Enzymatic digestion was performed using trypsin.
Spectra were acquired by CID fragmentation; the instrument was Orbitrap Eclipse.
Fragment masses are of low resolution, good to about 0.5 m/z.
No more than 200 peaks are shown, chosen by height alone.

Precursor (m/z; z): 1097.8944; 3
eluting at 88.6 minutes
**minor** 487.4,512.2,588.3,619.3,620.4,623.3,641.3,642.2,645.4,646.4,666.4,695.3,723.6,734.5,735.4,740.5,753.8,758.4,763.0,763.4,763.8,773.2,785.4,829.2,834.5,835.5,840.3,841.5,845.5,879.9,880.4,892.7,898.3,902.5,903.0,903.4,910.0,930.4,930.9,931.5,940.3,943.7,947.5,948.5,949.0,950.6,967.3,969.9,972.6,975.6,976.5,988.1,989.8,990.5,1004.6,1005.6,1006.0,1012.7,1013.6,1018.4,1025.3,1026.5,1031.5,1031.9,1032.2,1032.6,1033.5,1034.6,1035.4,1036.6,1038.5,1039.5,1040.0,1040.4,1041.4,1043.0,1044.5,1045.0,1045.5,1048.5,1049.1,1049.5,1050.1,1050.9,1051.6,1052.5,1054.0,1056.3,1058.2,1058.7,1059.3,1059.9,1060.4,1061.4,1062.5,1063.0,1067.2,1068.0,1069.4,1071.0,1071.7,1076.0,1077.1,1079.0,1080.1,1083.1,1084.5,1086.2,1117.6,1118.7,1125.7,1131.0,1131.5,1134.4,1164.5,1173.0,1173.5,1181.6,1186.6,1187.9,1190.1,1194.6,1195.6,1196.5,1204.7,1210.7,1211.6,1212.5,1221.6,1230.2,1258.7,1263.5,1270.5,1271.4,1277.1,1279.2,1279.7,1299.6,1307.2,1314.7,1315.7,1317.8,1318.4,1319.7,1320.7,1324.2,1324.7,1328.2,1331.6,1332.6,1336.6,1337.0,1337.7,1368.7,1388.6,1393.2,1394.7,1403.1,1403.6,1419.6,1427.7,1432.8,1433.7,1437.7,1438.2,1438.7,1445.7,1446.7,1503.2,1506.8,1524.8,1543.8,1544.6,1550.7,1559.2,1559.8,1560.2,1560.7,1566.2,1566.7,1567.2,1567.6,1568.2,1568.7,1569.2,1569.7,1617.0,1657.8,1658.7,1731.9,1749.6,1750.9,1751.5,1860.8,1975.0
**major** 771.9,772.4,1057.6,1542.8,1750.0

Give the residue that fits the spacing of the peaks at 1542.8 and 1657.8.
The difference is 115.0, which corresponds to aspartate (D), residue mass 115.0.

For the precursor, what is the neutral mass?
3290.661 Da; that is (m/z − 1.00728) times 3.

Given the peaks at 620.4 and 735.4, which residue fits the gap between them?
The spacing of 115.0 matches aspartate (D), whose residue mass is 115.0.

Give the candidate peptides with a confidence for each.
[TMTpro]-ISDDVLGISLDTTDPGGHYEGSLGTAQLR
How sure: confident

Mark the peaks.
ion	m/z
y15++	771.9
b14+	1750.0
y15+	1542.8
b20++	1195.6
b14+ isotope	1750.9
b11+	1432.8
y11+	1194.6
y15+ isotope	1543.8
b8+	1117.6
y9+	902.5
b7+	1004.6
b4+	735.4
y10+	1031.5
b6+	947.5
b5+	834.5
b18++	1049.5
y6+	645.4
y18++	930.4
y16+	1657.8
y25++	1279.2
b28++	1559.2
b9+	1204.7
b23++	1324.2
b19++	1131.0
b3+	620.4
y19++	988.1
y12+	1331.6
b8+ isotope	1118.7
y28++	1437.7
y12++	666.4
b11+ isotope	1433.7
y15-H2O+	1524.8
b14-H2O+	1731.9
y7+	758.4
y26++	1336.6
y14+	1445.7
b5+ isotope	835.5
b7+ isotope	1005.6
y16+ isotope	1658.7
y12+ isotope	1332.6
b6+ isotope	948.5
y6+ isotope	646.4
y14+ isotope	1446.7

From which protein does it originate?
Uncharacterized protein (KY5_2769c, A0A291Q8H1), residues 411 to 439.

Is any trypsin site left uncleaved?
Zero.